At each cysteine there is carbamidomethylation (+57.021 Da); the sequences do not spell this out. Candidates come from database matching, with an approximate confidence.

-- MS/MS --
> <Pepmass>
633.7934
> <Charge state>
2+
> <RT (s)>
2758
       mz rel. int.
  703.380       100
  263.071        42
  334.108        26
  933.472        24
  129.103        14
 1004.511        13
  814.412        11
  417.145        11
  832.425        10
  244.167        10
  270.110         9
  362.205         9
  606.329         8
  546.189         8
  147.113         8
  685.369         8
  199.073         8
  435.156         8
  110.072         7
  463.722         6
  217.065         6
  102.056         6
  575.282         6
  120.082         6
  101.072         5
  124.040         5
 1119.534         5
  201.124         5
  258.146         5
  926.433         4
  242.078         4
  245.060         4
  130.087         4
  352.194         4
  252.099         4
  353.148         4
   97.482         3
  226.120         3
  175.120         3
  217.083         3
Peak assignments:
147.113	y1
362.205	y3
606.329	y5
703.380	y6
352.194	y6 2+
832.425	y7
933.472	y8
334.108	b3
435.156	b4
129.103	y1-H2O
130.087	y1-NH3
258.146	y2-NH3
685.369	y6-H2O
814.412	y7-H2O
417.145	b4-H2O
546.189	b5-H2O
101.072	Q immonium
102.056	E immonium
120.082	F immonium
Top hit: MDSTEPPFSQK
ID confidence: 99%
Elemental formula: C54H83N13O20S
Explained intensity: 64%
Stretches of unproven order: M1-S3, P7-F8, S9-Q10

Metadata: Digestion enzyme: trypsin. How were the spectra acquired? On Q Exactive, using HCD.